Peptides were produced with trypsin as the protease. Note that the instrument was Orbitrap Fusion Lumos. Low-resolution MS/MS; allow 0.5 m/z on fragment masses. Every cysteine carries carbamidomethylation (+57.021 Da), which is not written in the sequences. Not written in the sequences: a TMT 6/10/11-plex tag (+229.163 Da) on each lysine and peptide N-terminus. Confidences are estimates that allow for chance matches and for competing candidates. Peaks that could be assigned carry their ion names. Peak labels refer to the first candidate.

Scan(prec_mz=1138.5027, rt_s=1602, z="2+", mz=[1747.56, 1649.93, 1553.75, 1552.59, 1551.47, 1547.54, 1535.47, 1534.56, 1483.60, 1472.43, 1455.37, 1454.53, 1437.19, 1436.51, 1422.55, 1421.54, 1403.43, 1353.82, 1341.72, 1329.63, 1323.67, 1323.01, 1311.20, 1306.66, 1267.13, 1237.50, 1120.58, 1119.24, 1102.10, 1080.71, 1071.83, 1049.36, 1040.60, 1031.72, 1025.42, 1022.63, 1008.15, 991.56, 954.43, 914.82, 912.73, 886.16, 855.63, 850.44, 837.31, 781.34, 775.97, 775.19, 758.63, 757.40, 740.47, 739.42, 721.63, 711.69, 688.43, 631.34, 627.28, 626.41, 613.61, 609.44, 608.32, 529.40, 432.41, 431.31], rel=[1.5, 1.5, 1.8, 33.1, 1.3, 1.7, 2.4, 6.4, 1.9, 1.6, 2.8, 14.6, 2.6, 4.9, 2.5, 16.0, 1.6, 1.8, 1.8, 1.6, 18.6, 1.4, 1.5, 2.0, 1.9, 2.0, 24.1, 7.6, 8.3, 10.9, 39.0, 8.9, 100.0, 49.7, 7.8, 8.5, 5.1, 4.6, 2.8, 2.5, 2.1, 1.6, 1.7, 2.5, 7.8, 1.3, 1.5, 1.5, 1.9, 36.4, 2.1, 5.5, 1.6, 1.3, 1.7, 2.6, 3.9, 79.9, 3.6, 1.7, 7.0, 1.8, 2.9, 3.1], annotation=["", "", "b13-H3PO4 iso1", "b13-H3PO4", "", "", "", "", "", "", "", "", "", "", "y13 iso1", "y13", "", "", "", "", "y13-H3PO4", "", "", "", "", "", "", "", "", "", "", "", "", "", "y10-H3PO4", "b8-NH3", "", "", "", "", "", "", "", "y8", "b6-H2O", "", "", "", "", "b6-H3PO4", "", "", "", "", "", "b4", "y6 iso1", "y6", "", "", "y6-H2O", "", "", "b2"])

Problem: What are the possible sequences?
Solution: NSSLGS(+79.97)PSNLCGS(+79.97)PPGSIR
Reliability: probable, 90%
Other candidates: NSSLGSPS(+79.97)NLCGS(+79.97)PPGSIR (outside chance, 10%)
The peaks do not settle the modification site.

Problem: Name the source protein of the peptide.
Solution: RING finger protein unkempt homolog (UNK, Q9C0B0), residues 373 to 391.

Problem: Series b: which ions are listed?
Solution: b2 and b4.

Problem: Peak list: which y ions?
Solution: y6, y8 and y13.

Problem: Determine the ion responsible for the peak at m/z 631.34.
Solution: The peak at m/z 631.34 is b4: the first 4 residues (NSSL), charge 1+.